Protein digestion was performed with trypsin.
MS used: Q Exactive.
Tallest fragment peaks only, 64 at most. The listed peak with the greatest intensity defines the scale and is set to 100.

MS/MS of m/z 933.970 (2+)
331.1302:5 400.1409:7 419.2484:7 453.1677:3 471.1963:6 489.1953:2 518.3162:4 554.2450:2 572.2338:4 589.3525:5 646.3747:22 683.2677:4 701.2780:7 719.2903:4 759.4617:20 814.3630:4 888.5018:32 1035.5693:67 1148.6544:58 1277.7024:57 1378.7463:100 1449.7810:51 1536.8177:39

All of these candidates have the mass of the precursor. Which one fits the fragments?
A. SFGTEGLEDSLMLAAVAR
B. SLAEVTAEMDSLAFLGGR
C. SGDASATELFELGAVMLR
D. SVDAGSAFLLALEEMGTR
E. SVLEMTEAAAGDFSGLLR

The answer is C, SGDASATELFELGAVMLR.

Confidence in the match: near certain
Peak labels:
ion	m/z
b4	331.13
y3	419.25
b6	489.20
y4	518.32
b7-18	572.23
y5	589.35
y6	646.37
b8-18	701.28
b8	719.29
y7	759.46
b9-18	814.36
y8	888.50
y9	1035.57
y10	1148.65
y11	1277.70
y12	1378.75
y13	1449.78
y14	1536.82